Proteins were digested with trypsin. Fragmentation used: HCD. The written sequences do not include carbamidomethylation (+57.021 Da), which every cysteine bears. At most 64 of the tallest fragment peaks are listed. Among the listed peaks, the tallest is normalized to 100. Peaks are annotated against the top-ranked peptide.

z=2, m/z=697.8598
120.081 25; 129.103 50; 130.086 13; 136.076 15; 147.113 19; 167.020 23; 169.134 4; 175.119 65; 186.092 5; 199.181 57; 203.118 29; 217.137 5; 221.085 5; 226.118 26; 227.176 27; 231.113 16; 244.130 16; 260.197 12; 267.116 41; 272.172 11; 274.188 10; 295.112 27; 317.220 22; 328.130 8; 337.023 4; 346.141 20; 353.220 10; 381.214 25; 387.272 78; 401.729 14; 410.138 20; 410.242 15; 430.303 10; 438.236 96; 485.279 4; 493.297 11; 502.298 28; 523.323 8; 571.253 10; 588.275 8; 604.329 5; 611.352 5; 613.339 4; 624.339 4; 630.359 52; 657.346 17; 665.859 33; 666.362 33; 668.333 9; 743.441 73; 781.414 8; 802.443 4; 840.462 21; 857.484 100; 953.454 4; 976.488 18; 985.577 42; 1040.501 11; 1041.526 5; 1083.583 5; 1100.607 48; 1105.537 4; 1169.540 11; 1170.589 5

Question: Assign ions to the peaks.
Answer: y7 at 857.484, y3 at 387.272, y6 at 743.441, y1 at 175.119, y5 at 630.359, y9 at 1100.607, y8 at 985.577, a2 at 267.116, precursor-64(2+) 13C at 666.362, precursor-64(2+) at 665.859, y4 at 502.298, b2 at 295.112, immonium F at 120.081, y7-17 at 840.462, b3 at 410.138, b3-64 at 346.141, b2-64 at 231.113, int(DK) at 244.130, y8(2+) at 493.297, y2 at 274.188, b5-64 at 588.275, y9-17 at 1083.583, y10(2+) at 624.339

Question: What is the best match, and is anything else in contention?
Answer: M[Oxidation]FDKNLQDLVR
Conf.: 99%
Also possible: none found

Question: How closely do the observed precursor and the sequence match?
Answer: That is an error of +1.9 ppm, since the calculated m/z is 697.8585.

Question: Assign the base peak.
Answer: That peak, m/z 857.484, is y7: the last 7 residues (NLQDLVR), charge 1+.

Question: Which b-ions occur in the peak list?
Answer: b2 and b3.